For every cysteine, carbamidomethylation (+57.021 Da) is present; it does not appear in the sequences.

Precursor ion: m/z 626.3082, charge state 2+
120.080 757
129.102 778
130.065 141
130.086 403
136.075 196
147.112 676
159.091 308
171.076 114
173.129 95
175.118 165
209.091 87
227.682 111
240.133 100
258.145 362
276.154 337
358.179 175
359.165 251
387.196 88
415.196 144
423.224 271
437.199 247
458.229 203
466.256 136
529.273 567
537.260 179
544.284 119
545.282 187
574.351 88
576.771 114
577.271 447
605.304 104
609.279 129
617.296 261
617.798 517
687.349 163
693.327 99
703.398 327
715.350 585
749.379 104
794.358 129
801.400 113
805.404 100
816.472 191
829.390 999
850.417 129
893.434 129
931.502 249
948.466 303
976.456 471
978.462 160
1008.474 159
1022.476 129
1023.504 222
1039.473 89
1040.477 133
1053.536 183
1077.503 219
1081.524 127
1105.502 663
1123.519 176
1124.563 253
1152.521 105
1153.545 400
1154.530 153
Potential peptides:
* RSDVAWNFEK [0.99]
Modifications: none
Elemental formula: C56H82N16O17
Theoretical neutral mass: 1250.6044 Da
Explained intensity: 62%
Bonds covered: 8 of 9
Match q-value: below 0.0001
Species: Homo sapiens
Precursor neutral mass: 1250.602 Da
Order not shown by the fragments: R1-S2
Fragment matches: 147.112: y1; 276.154: y2; 423.224: y3; 537.260: y4; 893.434: y7; 1008.474: y8; 359.165: b3; 458.229: b4; 529.273: b5; 715.350: b6; 358.179: b6(2+); 829.390: b7; 415.196: b7(2+); 976.456: b8; 1105.502: b9; 129.102: y1-H2O; 130.086: y1-NH3; 258.145: y2-H2O; 1077.503: y9-H2O; 687.349: a6; 801.400: a7; 948.466: a8; 617.296: precursor-H2O(2+); 617.798: precursor-NH3(2+); 120.080: imm F; 159.091: imm W

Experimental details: The sample was taken from Homo sapiens. Recorded for this sample: material: colon biopsy tissue; clinical group: severe ulcerative colitis; treatment: none (no infliximab history). enzyme=trypsin. Spectra from Orbitrap Exploris 480, fragmentation method HCD.